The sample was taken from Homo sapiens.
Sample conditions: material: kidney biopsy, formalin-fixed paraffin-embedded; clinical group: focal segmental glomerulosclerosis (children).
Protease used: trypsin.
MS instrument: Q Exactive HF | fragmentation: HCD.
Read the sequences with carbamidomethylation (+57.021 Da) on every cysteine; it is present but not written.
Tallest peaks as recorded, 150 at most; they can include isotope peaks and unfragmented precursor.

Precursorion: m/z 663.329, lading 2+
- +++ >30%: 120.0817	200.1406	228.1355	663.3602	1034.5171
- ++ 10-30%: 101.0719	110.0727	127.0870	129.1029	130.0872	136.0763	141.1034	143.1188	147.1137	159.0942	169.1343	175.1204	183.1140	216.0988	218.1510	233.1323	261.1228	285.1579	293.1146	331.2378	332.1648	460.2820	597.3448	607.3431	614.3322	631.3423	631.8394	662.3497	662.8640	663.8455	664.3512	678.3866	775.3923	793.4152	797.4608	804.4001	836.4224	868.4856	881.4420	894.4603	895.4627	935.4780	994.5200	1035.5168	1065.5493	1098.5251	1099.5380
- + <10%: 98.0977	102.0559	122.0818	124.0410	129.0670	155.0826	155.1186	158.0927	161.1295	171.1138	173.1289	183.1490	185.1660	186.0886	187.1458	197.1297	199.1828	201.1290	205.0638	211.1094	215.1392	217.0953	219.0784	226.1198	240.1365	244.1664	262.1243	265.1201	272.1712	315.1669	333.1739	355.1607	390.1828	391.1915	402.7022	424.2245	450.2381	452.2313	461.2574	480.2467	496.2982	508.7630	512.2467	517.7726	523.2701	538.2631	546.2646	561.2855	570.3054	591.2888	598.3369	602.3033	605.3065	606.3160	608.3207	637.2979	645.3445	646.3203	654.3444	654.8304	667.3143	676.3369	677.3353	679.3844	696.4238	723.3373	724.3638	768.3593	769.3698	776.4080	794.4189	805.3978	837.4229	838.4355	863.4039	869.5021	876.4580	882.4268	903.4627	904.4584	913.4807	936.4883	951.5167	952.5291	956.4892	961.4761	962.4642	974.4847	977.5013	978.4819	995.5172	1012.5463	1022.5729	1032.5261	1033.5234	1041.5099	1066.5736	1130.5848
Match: none found